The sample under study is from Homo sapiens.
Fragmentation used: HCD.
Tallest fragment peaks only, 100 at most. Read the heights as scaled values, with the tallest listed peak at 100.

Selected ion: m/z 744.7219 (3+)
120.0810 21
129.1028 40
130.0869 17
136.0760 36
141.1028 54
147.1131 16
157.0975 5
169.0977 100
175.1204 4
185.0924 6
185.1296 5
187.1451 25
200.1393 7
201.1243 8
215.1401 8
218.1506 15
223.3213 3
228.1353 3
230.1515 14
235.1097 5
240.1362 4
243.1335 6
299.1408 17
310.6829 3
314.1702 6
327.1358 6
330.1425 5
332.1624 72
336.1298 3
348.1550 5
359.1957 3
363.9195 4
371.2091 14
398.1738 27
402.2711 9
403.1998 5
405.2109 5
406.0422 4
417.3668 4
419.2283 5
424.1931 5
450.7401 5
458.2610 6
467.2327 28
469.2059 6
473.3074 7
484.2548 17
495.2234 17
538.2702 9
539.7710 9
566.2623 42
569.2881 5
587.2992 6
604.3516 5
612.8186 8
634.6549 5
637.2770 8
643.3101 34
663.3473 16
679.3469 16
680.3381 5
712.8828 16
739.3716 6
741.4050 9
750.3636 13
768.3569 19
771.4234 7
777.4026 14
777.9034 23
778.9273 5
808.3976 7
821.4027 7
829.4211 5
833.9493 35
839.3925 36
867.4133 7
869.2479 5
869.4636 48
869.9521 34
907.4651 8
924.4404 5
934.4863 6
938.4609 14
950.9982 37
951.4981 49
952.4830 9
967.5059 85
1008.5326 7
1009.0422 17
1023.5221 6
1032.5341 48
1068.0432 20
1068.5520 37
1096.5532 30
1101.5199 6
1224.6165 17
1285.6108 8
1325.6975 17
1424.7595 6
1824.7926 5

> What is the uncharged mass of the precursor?
The calculation (m/z − 1.00728) × 3 returns 2231.144 Da.

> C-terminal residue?
Residue: lysine (K).

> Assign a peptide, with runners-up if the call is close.
* PAYYAIEVTKEPEHMAALAK, almost certain, 99%

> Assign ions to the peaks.
129.1028  y1-18
130.0869  y1-17
136.0760  Imm-Y
141.1028  a2
147.1131  y1
169.0977  b2
185.1296  internal AI
200.1393  y2-18
201.1243  y2-17
215.1401  internal IE-28
218.1506  y2
230.1515  internal TK
235.1097  internal AY
243.1335  internal IE
299.1408  internal YY-28
314.1702  internal AIE
327.1358  internal YY
332.1624  b3
359.1957  internal TKE
371.2091  y7^2+
398.1738  internal AYY
402.2711  y4
458.2610  internal EVTK
467.2327  a4
469.2059  internal AYYA
473.3074  y5
484.2548  y9^2+
495.2234  b4
538.2702  a5
539.7710  y10-18^2+
566.2623  b5
604.3516  y6
612.8186  y11^2+
637.2770  internal PEHMAA
663.3473  y12^2+
679.3469  b6
712.8828  y13^2+
741.4050  y7
777.4026  y14^2+
777.9034  y14^2+ 13C
808.3976  b7
833.9493  y15^2+
869.4636  y16^2+
907.4651  b8
950.9982  y17^2+
951.4981  y17^2+ 13C
967.5059  y9
1023.5221  y18-18^2+
1032.5341  y18^2+
1068.0432  y19^2+
1068.5520  y19^2+ 13C
1096.5532  y10
1325.6975  y12
1424.7595  y13

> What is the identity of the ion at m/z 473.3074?
The identity of the m/z 473.3074 peak is y5: the last 5 residues (AALAK), charge 1+.